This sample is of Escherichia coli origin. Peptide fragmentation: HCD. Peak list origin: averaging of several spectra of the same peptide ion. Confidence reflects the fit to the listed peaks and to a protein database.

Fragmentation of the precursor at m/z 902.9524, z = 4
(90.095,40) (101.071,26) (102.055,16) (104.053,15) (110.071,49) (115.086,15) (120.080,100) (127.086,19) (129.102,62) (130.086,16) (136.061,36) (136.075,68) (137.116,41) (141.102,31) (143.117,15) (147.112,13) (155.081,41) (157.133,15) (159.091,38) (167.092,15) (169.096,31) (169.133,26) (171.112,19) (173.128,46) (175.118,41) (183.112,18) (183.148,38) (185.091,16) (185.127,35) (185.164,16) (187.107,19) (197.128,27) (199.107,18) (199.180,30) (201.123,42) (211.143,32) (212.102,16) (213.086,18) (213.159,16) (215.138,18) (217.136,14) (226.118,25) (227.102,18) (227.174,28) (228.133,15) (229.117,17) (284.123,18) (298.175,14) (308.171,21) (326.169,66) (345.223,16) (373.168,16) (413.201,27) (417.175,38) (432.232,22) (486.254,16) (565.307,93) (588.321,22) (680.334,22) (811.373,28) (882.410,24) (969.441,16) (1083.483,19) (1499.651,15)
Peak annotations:
175.12 y1 +R
345.22 y3 +AV
565.31 y5 +GY
680.33 y6 +D
811.37 y7 +M
882.41 y8 +A
969.44 y9 +S
1083.48 y10 +N
1499.65 y14
211.14 b2 +PL
183.15 a2
298.18 internal-SPL
326.17 internal-PLD
373.17 internal-ASDV
413.20 internal-SPLD
417.18 internal-PGFD
101.07 Imm-Q
104.05 Imm-M
120.08 Imm-F
136.08 Imm-Y
Plausible peptides: {"PLVQCFGRILASDVVSPLDVPGFDNSAMDGYAVR": "90%"}
Molecular formula: C160H250N42O49S2
Intensity explained: 40%
Bonds covered: 10 of 33
Order not fixed by the main ion series: P1-L2, V3-V20, P21-D24, G30-Y31, A32-V33